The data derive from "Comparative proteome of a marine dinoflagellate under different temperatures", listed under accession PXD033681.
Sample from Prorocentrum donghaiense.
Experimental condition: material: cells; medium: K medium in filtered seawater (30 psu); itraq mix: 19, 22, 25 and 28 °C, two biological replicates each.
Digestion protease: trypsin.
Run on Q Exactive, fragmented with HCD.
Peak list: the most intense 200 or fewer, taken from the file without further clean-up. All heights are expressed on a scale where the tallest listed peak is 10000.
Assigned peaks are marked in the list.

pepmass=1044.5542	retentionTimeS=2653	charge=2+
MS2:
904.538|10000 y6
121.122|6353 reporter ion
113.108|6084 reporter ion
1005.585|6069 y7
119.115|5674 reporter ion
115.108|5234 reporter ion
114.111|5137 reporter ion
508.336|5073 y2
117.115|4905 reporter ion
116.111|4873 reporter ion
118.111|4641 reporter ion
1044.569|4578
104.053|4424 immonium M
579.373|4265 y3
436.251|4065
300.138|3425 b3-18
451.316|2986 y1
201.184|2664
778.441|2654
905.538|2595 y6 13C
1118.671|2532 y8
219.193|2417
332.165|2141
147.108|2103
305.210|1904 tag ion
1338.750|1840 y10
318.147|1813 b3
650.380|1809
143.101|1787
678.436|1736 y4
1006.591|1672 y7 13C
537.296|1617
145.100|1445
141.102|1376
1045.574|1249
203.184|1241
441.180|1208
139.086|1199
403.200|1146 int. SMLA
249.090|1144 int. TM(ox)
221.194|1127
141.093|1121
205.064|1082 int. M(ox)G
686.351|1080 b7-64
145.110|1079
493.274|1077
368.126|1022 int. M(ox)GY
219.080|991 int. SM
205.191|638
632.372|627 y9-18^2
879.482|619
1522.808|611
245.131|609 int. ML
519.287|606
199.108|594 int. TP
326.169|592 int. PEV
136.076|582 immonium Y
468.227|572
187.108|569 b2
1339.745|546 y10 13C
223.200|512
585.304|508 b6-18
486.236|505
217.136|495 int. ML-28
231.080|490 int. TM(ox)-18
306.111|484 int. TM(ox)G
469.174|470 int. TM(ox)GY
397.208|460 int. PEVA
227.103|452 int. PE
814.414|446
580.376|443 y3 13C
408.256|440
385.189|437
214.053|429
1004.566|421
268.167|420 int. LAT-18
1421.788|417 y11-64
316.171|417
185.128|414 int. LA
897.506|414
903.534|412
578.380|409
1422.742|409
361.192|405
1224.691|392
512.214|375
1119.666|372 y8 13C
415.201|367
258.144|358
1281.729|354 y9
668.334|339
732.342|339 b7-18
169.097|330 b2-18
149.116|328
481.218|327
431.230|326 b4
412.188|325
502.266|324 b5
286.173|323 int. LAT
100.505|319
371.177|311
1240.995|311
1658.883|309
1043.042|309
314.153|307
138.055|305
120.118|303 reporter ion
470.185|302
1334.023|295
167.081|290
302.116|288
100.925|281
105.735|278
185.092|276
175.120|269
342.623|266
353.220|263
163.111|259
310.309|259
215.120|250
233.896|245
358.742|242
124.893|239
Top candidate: VSMLATM(ox)GYITPEVAGK(itraq8)
Certainty: 0.99
Alternative assignments: none in contention
Chemical formula: C85[13C]7H154N21[15N]O28S2; Theoretical neutral mass: 2087.0950 Da; Share of listed intensity explained: 67%; Backbone bonds with an ion: 13 of 16; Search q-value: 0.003; Precursor neutral mass: 2087.094 Da; Residues whose order the peaks leave open: V1-S2, T6-M7, P12-E13